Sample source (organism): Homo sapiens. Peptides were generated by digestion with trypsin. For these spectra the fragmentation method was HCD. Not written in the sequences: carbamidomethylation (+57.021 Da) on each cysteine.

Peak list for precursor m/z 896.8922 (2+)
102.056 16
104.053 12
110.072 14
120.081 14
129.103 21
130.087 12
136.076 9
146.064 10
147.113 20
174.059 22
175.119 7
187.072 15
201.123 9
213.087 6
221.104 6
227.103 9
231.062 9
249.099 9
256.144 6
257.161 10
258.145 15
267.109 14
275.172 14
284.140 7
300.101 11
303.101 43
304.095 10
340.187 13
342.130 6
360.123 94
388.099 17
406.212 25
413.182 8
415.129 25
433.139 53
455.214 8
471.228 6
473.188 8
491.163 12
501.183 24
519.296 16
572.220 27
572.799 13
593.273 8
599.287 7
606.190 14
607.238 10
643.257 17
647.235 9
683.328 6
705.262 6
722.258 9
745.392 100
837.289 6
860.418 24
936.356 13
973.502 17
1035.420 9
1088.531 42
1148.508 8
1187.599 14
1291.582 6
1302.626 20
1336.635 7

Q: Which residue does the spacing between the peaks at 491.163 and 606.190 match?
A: It works out to 115.027, which fits aspartate (D) (residue mass 115.027).

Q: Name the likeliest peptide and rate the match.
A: [+42.0106]-MEGMDVDLDPELMQK
Confidence in the match: secure

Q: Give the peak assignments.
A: {"y6": 745.392, "b3": 360.123, "int. EGMD": 433.139, "b2": 303.101, "y9": 1088.531, "y3": 406.212, "y7": 860.418, "b1": 174.059, "y1-H2O": 129.103, "y1": 147.113, "y11": 1302.626, "y8": 973.502, "imm. E": 102.056, "y4": 519.296, "int. EG": 187.072, "y2-NH3": 258.145, "b5": 606.190, "y10": 1187.599, "y2": 275.172, "int. PEL": 340.187, "imm. M": 104.053, "y1-NH3": 130.087, "b4": 491.163, "a1": 146.064, "y2-H2O": 257.161, "int. GMD": 304.095, "int. PE": 227.103, "int. LDPE": 455.214, "int. PELMQ": 599.287, "int. DPE": 342.130, "int. DP": 213.087, "int. PELM": 471.228, "b6": 705.262}